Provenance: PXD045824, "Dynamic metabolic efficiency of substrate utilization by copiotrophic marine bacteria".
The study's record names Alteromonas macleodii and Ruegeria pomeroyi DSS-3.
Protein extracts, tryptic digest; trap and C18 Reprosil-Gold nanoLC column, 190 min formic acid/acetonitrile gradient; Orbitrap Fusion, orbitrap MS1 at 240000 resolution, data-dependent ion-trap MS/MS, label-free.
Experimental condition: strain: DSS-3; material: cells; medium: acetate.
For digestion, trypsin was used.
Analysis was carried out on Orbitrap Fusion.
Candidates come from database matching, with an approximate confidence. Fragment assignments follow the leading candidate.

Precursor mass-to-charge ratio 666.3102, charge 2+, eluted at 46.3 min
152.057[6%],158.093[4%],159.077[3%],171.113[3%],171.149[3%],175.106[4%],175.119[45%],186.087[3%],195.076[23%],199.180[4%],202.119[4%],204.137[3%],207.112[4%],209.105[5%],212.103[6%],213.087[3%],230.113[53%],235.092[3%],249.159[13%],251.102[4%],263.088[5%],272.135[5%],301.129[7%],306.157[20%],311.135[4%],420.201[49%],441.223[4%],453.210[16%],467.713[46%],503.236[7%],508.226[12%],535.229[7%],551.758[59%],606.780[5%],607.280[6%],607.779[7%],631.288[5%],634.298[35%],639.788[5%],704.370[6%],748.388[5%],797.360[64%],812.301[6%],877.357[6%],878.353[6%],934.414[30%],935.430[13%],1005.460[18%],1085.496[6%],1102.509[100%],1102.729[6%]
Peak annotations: 175.119 -> y1; 420.201 -> y3; 535.229 -> y4; 634.298 -> y5; 797.360 -> y6; 934.414 -> y7; 467.713 -> y7²⁺; 1005.460 -> y8; 503.236 -> y8²⁺; 1102.509 -> y9; 551.758 -> y9²⁺; 230.113 -> b2; 158.093 -> y1-NH3; 272.135 -> y2-NH3; 606.780 -> y10-H2O²⁺; 607.280 -> y10-NH3²⁺; 212.103 -> b2-H2O; 213.087 -> b2-NH3; 202.119 -> a2; 209.105 -> AH internal; 301.129 -> HY internal; 306.157 -> PAH internal; 607.779 -> y10-NH3²⁺ 13C
Match: TQPAHYVDMNR - 0.99
PTMs: none; Elemental formula: C56H86N18O18S; Precursor mass error: -2.2 ppm; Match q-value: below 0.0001; From protein: L-ornithine N(alpha)-acyltransferase (SPO1980, Q5LRZ0); Location: 177-187; Measured neutral mass: 1330.606 Da; Residues the ladder does not order: T1-Q2, M9-N10